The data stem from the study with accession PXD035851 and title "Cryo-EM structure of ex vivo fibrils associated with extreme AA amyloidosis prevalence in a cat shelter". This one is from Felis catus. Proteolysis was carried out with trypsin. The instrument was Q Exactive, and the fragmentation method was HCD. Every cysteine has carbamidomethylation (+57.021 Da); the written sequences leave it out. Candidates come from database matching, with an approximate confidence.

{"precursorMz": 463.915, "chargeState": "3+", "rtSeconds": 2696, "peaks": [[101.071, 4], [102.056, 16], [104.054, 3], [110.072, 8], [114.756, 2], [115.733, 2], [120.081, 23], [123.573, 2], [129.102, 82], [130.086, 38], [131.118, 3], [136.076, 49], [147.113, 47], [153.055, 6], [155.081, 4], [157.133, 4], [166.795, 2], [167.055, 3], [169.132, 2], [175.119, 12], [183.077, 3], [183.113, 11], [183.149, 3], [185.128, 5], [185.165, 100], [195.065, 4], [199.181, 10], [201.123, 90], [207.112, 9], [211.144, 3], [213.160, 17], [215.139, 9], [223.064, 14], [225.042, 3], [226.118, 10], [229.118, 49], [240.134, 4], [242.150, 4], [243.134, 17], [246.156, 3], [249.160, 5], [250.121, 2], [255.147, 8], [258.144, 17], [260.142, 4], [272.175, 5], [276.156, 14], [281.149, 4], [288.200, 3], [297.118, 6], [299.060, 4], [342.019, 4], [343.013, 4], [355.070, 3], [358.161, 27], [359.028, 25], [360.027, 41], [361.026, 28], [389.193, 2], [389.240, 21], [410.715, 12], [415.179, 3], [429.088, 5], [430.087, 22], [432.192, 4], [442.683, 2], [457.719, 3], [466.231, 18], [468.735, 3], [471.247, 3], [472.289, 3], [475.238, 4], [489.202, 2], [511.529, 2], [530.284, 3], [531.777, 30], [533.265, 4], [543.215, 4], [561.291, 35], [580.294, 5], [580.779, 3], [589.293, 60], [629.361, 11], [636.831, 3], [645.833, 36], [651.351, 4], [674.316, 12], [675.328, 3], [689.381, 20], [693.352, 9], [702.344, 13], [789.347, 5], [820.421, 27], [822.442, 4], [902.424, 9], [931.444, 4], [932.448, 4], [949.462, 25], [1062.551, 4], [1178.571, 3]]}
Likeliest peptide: VLDLEMKGDIEK
P(correct): 0.99
Elemental formula: C60H104N14O21S
Backbone bonds with an ion: 10 of 11
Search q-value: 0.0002
Observed mass: 1388.723 Da
Explained peaks:
a2 185.165
int(LD-28) 201.123
y1-18 129.102
y10^2 589.293
int(LD) 229.118
y1 147.113
y1-17 130.086
y11^2 645.833
y5 561.291
y9^2 531.777
y7 820.421
int(DLE) 358.161
y8 949.462
y3 389.240
y6 689.381
y8-18^2 466.231
b2 213.160
int(LE) 243.134
y2-18 258.144
immonium E 102.056
y2 276.156
y7^2 410.715
int(LE-28) 215.139
y10-18^2 580.294
y8-17 932.448
y5^2 281.149
int(MKGD) 432.192
y9 1062.551
y8^2 475.238
int(MK) 260.142
y11-18^2 636.831
int(GDIE) 415.179
int(LDLE) 471.247
y10-17^2 580.779
immonium M 104.054
int(DLEM) 489.202